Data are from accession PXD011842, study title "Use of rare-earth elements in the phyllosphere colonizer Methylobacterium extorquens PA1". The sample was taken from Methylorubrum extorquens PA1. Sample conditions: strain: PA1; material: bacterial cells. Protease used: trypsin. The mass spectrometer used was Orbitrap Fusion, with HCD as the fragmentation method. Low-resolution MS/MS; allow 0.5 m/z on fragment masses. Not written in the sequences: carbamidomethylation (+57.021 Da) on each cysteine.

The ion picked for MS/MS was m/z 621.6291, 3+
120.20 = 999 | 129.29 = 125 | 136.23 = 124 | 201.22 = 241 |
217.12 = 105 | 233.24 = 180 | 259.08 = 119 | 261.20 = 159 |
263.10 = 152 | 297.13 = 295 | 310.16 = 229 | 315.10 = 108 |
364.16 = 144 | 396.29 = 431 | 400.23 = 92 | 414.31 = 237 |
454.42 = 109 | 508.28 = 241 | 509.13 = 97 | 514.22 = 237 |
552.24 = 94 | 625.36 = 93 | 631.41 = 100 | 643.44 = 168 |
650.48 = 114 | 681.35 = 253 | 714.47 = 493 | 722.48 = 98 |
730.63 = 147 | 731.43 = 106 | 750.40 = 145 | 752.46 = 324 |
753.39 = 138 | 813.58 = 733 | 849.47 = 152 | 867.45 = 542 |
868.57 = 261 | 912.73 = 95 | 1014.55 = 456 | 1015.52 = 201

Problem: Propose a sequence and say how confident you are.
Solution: LFESSEGVFDAEEIYK (near certain)

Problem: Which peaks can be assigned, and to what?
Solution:
immonium F: 120.20
immonium Y: 136.23
a2: 233.24
b2: 261.20
y2: 310.16
y4: 552.24
y11++: 650.48
y5: 681.35
b7: 750.40
y6: 752.46
y6 M+1: 753.39
b8: 849.47
y7: 867.45
y7 M+1: 868.57
y8: 1014.55
y8 M+1: 1015.52

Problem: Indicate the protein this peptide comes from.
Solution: Methylenetetrahydrofolate dehydrogenase (mtdA, A0A1P8QVR4), residues 267 to 282; it is shared, with other genes numbering 1.

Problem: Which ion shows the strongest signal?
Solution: m/z 120.20 represents immonium F, namely the immonium ion of phenylalanine.

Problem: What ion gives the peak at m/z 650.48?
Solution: m/z 650.48 is due to y11++, that is, the last 11 residues (EGVFDAEEIYK), charge 2+.